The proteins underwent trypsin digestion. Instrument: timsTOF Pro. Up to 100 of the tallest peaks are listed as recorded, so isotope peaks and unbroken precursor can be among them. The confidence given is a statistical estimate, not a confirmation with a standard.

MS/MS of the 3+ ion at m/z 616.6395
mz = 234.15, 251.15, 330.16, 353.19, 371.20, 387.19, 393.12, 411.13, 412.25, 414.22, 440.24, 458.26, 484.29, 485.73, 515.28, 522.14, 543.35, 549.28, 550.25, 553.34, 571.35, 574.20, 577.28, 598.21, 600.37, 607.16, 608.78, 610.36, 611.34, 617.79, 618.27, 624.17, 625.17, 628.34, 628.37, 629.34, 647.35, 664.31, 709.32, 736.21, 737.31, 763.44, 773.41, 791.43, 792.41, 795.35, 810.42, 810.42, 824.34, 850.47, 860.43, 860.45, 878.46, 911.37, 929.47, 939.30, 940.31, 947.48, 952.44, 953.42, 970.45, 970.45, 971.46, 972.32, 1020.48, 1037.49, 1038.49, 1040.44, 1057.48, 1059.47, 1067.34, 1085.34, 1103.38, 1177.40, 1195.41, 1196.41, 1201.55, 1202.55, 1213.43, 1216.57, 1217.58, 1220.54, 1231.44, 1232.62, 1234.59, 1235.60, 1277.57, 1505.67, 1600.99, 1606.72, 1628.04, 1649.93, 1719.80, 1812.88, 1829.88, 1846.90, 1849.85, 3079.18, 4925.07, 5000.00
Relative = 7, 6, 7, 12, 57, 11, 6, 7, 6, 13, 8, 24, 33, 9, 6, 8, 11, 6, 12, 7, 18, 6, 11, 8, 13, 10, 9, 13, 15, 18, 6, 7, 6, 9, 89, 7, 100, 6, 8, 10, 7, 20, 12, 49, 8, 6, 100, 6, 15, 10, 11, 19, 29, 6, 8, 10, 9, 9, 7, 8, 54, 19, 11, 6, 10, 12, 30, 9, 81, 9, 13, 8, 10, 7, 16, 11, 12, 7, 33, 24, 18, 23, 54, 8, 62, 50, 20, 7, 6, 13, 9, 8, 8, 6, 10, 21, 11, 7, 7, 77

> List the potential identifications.
KITDLGYSC(+57.02)YYIHSK, 99%

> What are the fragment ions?
234.15	y2
330.16	int ITD
353.19	y3-H2O
371.20	y3
387.19	int TDLG
393.12	int YSC(+57.02)-H2O
411.13	int YSC(+57.02)
414.22	int YIH
458.26	b4
484.29	y4
485.73	y7++
543.35	a5
553.34	b5-H2O
571.35	b5
574.20	int YSC(+57.02)Y
577.28	int YYIH
600.37	a6
610.36	b6-H2O
611.34	b6-NH3
628.37	b6
647.35	y5
763.44	a7
773.41	b7-H2O
791.43	b7
792.41	y6-H2O
795.35	y13-NH3++
810.42	y6
850.47	a8
860.45	b8-H2O
878.46	b8
952.44	y7-H2O
953.42	y7-NH3
970.45	y7
971.46	y7 13C
1020.48	b9-H2O
1038.49	b9
1057.48	y8
1201.55	b10
1202.55	b10 13C
1220.54	y9
1277.57	y10
1505.67	y12
1606.72	y13
1719.80	y14

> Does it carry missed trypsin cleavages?
Cleavage was missed after K1, for a total of 1.

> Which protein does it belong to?
RNA helicase (XAT740_LOCUS57654, A0A816FSI2, Adineta ricciae), residues 345 to 359; number of other genes with the same peptide: 13.

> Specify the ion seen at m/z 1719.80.
The m/z 1719.80 peak is y14, meaning the last 14 residues (ITDLGYSCYYIHSK), charge 1+.